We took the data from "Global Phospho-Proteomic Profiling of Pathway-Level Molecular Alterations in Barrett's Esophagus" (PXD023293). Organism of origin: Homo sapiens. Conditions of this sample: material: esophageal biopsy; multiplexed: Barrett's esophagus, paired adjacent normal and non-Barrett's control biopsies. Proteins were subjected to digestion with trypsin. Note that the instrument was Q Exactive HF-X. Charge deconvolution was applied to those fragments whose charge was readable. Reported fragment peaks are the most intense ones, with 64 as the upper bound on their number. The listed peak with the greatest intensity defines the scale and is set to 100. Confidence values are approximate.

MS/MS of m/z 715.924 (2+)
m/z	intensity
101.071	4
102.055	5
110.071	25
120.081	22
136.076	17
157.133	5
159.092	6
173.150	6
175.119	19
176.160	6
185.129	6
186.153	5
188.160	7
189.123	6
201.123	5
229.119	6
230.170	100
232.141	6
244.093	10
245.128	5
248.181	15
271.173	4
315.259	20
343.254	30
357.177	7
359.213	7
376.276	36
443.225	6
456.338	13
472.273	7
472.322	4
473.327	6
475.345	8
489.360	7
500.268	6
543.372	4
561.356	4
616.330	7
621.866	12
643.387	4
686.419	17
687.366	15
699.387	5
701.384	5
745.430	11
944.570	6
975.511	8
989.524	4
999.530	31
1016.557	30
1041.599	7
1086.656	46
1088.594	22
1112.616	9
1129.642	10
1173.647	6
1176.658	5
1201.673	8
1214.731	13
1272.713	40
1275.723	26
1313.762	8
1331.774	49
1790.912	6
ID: (tmt)-IISSDRDLLAV (0.99)
Modified residues: a TMT 6/10/11-plex tag on the N-terminus
Formula: C60[13C]4H112N15[15N]O20
Explained intensity: 39%
Bond coverage: 8 of 10
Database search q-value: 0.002
Neutral mass: 1429.833 Da
Termini: one end was not made by the enzyme
Ions assigned:
101.071	4	unassigned
102.055	5	unassigned
110.071	25	unassigned
120.081	22	unassigned
136.076	17	unassigned
157.133	5	unassigned
159.092	6	unassigned
173.150	6	unassigned
175.119	19	unassigned
176.160	6	unassigned
185.129	6	unassigned
186.153	5	unassigned
188.160	7	unassigned
189.123	6	y2
201.123	5	unassigned
229.119	6	unassigned
230.170	100	cleaved tag
232.141	6	unassigned
244.093	10	unassigned
245.128	5	unassigned
248.181	15	unassigned
271.173	4	unassigned
315.259	20	a1
343.254	30	b1
357.177	7	unassigned
359.213	7	unassigned
376.276	36	unassigned
443.225	6	unassigned
456.338	13	b2
472.273	7	unassigned
472.322	4	unassigned
473.327	6	unassigned
475.345	8	unassigned
489.360	7	unassigned
500.268	6	b7-NH3^2
543.372	4	b3
561.356	4	unassigned
616.330	7	unassigned
621.866	12	b9^2
643.387	4	unassigned
686.419	17	y6
687.366	15	unassigned
699.387	5	unassigned
701.384	5	unassigned
745.430	11	b5
944.570	6	unassigned
975.511	8	y9
989.524	4	unassigned
999.530	31	b7-NH3
1016.557	30	b7
1041.599	7	unassigned
1086.656	46	unassigned
1088.594	22	y10
1112.616	9	b8-NH3
1129.642	10	b8
1173.647	6	unassigned
1176.658	5	unassigned
1201.673	8	unassigned
1214.731	13	unassigned
1272.713	40	unassigned
1275.723	26	unassigned
1313.762	8	b10
1331.774	49	unassigned
1790.912	6	unassigned